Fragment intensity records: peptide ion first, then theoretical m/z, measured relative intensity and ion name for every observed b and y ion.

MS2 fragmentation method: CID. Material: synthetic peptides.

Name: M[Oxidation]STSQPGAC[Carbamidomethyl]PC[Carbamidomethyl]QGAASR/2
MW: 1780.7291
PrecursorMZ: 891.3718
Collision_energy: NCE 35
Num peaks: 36
262.151 1 y2
333.188 2 y3
336.122 2 b3
404.225 1 y4
423.154 1 b4
461.247 4 y5
503.713 1 y9^2
551.213 11 b5
567.743 1 y11^2
589.305 2 y6
616.269 12 y12^2
648.266 1 b6
680.298 2 y13^2
705.287 1 b7
723.814 2 y14^2
749.336 1 y7
774.338 2 y15^2
776.324 7 b8
817.854 1 y16^2
846.389 35 y8
936.355 13 b9
1006.419 24 y9
1033.408 1 b10
1077.456 3 y10
1134.478 3 y11
1193.438 1 b11
1231.531 100 y12
1321.497 3 b12
1359.589 3 y13
1378.518 1 b13
1446.621 3 y14
1449.556 2 b14
1520.593 2 b15
1547.669 1 y15
1607.625 1 b16
1634.701 1 y16

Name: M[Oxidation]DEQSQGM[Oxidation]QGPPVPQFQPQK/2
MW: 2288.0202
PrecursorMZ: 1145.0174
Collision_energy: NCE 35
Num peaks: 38
372.224 7 y3
392.112 1 b3
500.283 2 y4
520.171 2 b4
583.322 1 y10^2
607.203 1 b5
611.833 1 y11^2
647.351 4 y5
735.261 2 b6
749.380 1 y13^2
775.410 1 y6
777.890 1 y14^2
792.283 1 b7
872.462 100 y7
885.436 2 y16^2
939.318 3 b8
949.465 4 y17^2
971.531 1 y8
1013.986 3 y18^2
1067.377 9 b9
1068.584 6 y9
1071.500 1 y19^2
1124.398 11 b10
1165.636 23 y10
1221.451 1 b11
1222.658 18 y11
1318.504 1 b12
1350.716 3 y12
1417.572 44 b13
1497.752 2 y13
1514.625 1 b14
1554.773 8 y14
1642.684 2 b15
1682.832 1 y15
1769.864 3 y16
1789.752 3 b16
1897.922 1 y17
1917.811 8 b17

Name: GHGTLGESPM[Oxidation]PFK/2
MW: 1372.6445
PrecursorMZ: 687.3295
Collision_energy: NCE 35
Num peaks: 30
195.088 8 b2
252.109 8 b3
262.135 1 b6^2
294.181 2 y2
353.157 11 b4
370.172 1 b8^2
391.234 23 y3
426.202 1 y7^2
466.241 51 b5
492.216 2 b10^2
511.255 1 y9^2
523.262 15 b6
538.269 2 y4
561.779 1 y10^2
590.289 5 y11^2
614.277 10 b12^2
635.322 27 y5
652.305 51 b7
658.819 22 y12^2
722.354 46 y6
739.337 20 b8
836.390 3 b9
851.397 17 y7
908.418 100 y8
983.425 27 b10
1021.502 35 y9
1080.478 1 b11
1122.550 14 y10
1179.571 81 y11
1227.546 12 b12

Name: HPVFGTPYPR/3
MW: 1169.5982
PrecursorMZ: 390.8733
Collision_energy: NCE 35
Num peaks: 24
118.063 1 b2^2
167.597 1 b3^2
175.119 25 y1
218.121 1 y3^2
266.648 100 y4^2
269.642 1 b5^2
272.172 46 y2
317.171 38 y5^2
320.166 60 b6^2
334.187 5 b3
345.682 67 y6^2
368.692 7 b7^2
419.216 1 y7^2
435.235 39 y3
450.224 4 b8^2
468.751 3 y8^2
481.256 4 b4
517.277 1 y9^2
532.288 59 y4
538.277 10 b5
633.336 44 y5
639.325 36 b6
690.357 1 y6
736.378 1 b7